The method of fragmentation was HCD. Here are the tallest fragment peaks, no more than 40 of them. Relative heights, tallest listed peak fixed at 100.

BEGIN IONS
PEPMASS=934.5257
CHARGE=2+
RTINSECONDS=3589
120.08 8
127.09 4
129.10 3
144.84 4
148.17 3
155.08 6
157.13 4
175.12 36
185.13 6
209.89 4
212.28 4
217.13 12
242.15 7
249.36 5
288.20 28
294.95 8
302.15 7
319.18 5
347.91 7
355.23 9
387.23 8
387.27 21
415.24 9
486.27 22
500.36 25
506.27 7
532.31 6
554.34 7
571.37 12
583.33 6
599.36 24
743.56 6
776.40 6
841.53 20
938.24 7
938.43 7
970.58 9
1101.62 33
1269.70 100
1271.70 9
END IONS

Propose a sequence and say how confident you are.
LALGPFPAMENQVLVIR
Certainty: 99%

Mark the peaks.
120.08 imm F
127.09 internal GP-CO
155.08 internal GP
157.13 a2
175.12 y1
185.13 b2
242.15 internal ALG
288.20 y2
302.15 internal GPF
355.23 b4
387.27 y3
415.24 internal LGPF
500.36 y4
599.36 b6
841.53 y7
1101.62 y9
1269.70 y11

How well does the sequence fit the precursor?
Error in ppm: -1.1 (calculated m/z 934.5268).

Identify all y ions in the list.
y1, y2, y3, y4, y7, y9 and y11.

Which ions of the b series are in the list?
b2, b4 and b6.